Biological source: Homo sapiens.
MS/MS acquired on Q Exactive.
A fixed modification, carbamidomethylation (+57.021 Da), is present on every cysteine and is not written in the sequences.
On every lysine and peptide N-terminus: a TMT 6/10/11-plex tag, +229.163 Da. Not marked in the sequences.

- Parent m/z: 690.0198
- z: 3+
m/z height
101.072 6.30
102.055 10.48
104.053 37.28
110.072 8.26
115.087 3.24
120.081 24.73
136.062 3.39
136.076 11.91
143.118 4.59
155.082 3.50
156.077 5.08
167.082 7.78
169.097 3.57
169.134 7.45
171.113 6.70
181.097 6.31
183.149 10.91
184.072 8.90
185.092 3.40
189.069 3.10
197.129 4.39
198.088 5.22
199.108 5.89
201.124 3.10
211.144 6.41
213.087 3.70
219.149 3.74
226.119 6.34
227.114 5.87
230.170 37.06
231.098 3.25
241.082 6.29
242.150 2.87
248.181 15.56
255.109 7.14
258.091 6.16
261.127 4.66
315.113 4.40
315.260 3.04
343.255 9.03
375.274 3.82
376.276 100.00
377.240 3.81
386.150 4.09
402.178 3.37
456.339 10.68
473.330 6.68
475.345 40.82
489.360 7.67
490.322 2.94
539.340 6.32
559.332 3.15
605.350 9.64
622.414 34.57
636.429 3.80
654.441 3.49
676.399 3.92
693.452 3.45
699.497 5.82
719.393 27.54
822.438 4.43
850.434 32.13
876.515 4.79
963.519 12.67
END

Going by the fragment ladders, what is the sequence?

With m/z 690.0198 and charge 3+, the precursor has a neutral mass of 2067.038 Da.

y ladder as read from the C-terminus, with water plus a proton (19.018) as the base:
y1 376.276: +357.258 = K(+229.16)
y2 475.345: +99.069 = V
y3 622.414: +147.069 = F
y4 693.452: +71.038 = A
End of the y ladder to MH+: 1374.59 = residues not identified by this step

Stepping through the b ions from the N-terminus, beginning from a proton (1.007):
b1 377.240: +376.233 = F with the terminal +229.16
b2 490.322: +113.082 = L/I
b3 605.350: +115.028 = D
b4 719.393: +114.043 = N
b5 850.434: +131.041 = M
b6 963.519: +113.085 = L/I

The complement of y 693.452 lies 412.08 from b 963.519: residues not identified by this step

So far the sequence reads FLDNML[412.08 Da]AFVK, with masses in place of the unread parts. L is written for L/I.

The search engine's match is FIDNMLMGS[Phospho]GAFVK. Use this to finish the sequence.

412.08 = MGS[Phospho]G (calculated 412.082)
Whole peptide: calculated 2067.034 Da, measured 2067.038.

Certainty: 99%
Fragment matches:
| m/z | ion |
|---|---|
| 104.053 | immonium M |
| 120.081 | immonium F |
| 189.069 | internal MG |
| 230.170 | intact tag |
| 376.276 | y1 |
| 377.240 | b1 |
| 475.345 | y2 |
| 490.322 | b2 |
| 605.350 | b3 |
| 622.414 | y3 |
| 693.452 | y4 |
| 719.393 | b4 |
| 822.438 | a5 |
| 850.434 | b5 |
| 876.515 | y7-H3PO4 |
| 963.519 | b6 |